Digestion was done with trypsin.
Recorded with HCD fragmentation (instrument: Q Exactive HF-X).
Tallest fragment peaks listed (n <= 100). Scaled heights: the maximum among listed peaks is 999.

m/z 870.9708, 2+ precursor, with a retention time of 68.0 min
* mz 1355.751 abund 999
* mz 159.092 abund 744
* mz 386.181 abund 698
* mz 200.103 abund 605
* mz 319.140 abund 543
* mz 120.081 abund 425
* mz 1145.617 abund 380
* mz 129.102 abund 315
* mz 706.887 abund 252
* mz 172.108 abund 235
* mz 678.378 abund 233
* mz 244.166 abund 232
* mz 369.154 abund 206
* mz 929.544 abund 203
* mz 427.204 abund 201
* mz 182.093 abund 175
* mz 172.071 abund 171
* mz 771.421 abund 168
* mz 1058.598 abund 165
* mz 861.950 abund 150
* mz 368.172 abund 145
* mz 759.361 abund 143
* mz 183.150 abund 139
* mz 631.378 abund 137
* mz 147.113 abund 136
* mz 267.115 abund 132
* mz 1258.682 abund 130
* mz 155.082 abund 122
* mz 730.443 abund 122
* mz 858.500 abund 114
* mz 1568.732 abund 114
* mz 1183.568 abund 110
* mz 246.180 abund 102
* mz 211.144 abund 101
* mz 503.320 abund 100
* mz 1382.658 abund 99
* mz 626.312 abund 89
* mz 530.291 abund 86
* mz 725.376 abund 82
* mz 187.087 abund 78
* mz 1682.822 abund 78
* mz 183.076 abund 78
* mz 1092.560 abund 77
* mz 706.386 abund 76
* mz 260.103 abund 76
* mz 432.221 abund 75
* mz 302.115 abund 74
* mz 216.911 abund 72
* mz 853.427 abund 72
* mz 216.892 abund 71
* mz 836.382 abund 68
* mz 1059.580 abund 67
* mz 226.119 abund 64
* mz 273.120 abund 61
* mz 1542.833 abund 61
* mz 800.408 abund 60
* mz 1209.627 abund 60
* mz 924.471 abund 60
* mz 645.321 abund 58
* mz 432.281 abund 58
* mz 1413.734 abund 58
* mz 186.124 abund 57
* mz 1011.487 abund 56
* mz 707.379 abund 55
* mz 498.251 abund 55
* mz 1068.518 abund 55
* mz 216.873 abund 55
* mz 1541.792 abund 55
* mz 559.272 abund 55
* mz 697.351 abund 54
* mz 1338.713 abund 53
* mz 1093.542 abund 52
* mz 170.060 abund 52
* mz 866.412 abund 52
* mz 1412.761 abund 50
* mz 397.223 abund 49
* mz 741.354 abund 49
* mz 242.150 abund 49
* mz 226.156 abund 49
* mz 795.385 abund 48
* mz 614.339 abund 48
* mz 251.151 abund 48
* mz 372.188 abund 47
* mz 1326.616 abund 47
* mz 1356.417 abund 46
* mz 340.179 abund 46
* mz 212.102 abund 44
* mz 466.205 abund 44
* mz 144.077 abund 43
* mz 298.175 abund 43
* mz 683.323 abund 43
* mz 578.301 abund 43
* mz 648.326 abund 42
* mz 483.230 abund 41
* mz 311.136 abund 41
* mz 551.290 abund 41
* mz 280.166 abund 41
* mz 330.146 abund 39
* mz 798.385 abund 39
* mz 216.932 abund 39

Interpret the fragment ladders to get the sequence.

At charge 2+, a precursor m/z of 870.9708 gives a neutral mass of 1739.927 Da.

y series, read from the C-terminus, starting from water plus a proton (19.018):
y1 147.113: +128.095 = K
y2 246.180: +99.067 = V
y4 432.281: +186.101 = possibly S + V (order not shown)
y5 503.320: +71.039 = A
y6 631.378: +128.058 = Q
y7 730.443: +99.065 = V
y8 858.500: +128.057 = Q
y9 929.544: +71.044 = A
y11 1145.617: +216.073 = possibly D + T, or E + S (order not shown)
y12 1258.682: +113.065 = L/I
y13 1355.751: +97.069 = P
Subtracting the last y ion from MH+: 385.18 = a gap, not read here

For the b series, read from the N-terminus and start from a proton (1.007):
b2 200.103: +199.096 = possibly A + Q (order not shown)
b3 386.181: +186.078 = W
b4 483.230: +97.049 = P
b(n) 1011.487: +528.257 = a gap, not read here

Together the steps give [gap 199.096]WPL[gap 216.073]AQVQA[gap 186.101]VK, with each open stretch written as its mass. Each L may be isoleucine.

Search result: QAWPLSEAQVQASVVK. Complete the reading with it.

199.096 Da is QA, whose residues add up to 199.096.
216.073 Da is SE, whose residues add up to 216.075.
186.101 Da is SV, whose residues add up to 186.100.
The whole peptide comes to 1739.921 Da, against 1739.927 measured.

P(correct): 99%
Fragment annotation: 147.11 -> y1; 246.18 -> y2; 432.28 -> y4; 503.32 -> y5; 631.38 -> y6; 730.44 -> y7; 858.50 -> y8; 929.54 -> y9; 1145.62 -> y11; 1258.68 -> y12; 1355.75 -> y13; 678.38 -> y13²⁺; 771.42 -> y14²⁺; 200.10 -> b2; 386.18 -> b3; 483.23 -> b4; 1011.49 -> b9; 129.10 -> y1-H2O; 1338.71 -> y13-NH3; 182.09 -> b2-H2O; 183.08 -> b2-NH3; 368.17 -> b3-H2O; 369.15 -> b3-NH3; 466.21 -> b4-NH3; 578.30 -> b5-H2O; 866.41 -> b8-NH3; 1092.56 -> b10-H2O; 1093.54 -> b10-NH3; 172.11 -> a2; 861.95 -> precursor-H2O²⁺; 183.15 -> int PL-CO; 211.14 -> int PL; 280.17 -> int PLS-H2O; 298.18 -> int PLS; 397.22 -> int WPL; 498.25 -> int PLSEA; 626.31 -> int PLSEAQ; 159.09 -> imm. W